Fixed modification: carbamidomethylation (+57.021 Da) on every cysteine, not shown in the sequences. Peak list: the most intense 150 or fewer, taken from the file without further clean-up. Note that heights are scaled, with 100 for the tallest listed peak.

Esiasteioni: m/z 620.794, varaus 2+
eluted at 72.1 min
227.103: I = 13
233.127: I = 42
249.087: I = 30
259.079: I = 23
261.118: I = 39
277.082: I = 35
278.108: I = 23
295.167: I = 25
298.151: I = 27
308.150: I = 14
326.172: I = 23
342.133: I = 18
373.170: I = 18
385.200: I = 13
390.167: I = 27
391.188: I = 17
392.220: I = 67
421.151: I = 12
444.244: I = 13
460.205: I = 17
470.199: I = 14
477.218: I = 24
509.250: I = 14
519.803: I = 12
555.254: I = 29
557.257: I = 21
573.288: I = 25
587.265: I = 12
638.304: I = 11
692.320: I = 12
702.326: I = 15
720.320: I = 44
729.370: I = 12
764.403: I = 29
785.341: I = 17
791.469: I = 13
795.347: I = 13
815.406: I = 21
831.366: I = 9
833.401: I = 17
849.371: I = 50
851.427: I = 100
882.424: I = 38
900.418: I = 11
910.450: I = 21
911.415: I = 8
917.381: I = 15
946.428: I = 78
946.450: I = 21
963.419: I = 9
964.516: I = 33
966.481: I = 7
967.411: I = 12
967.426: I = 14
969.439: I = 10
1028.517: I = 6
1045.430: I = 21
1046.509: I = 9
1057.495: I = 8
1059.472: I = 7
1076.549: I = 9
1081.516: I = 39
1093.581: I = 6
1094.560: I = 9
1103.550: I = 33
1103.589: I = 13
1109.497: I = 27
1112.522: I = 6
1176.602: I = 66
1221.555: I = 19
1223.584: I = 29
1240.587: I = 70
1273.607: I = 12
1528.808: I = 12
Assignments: 295.17 y2+ | 392.22 y3+ | 851.43 y7+ | 964.52 y8+ | 277.08 b2+ | 390.17 b3+ | 720.32 b6+ | 849.37 b7+ | 946.43 b8+ | 1109.50 b9+ | 555.25 b9++ | 833.40 y7-H2O+ | 259.08 b2-H2O+ | 326.17 b3-CH4SO+ | 702.33 b6-H2O+ | 831.37 b7-H2O+ | 882.42 b8-CH4SO+ | 249.09 a2+ | 1240.59 parent+ | 342.13 DEP internal | 460.21 SKDE internal
Candidate: M(ox)ELSKDEPYL - 99%
Modifications: oxidation on M1
Elemental formula: C54H85N11O20S
Monoisotopic mass: 1239.5693 Da
Intensity explained: 46%
Bonds covered: 6 of 9
Precursor neutral mass: 1239.573 Da
Order taken from the database: M1-E2, S4-D6

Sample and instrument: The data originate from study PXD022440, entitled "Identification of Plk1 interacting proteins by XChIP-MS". The sample derives from Xenopus laevis. The study asks which chromatin-bound and nuclear proteins interact with Polo-like kinase 1 during unperturbed DNA replication in Xenopus egg extracts. Sperm nuclei replicated in extract for 15 or 60 minutes were cross-linked, their chromatin was sheared, and it was immunoprecipitated with anti-Plk1 or pre-immune control serum before shotgun proteomics. The sample: material: chromatin immunoprecipitate from sperm nuclei replicated in egg extract; extract: formaldehyde cross-linked chromatin immunoprecipitation, in-gel tryptic digest. The protease used was trypsin. Spectra from TripleTOF 4600.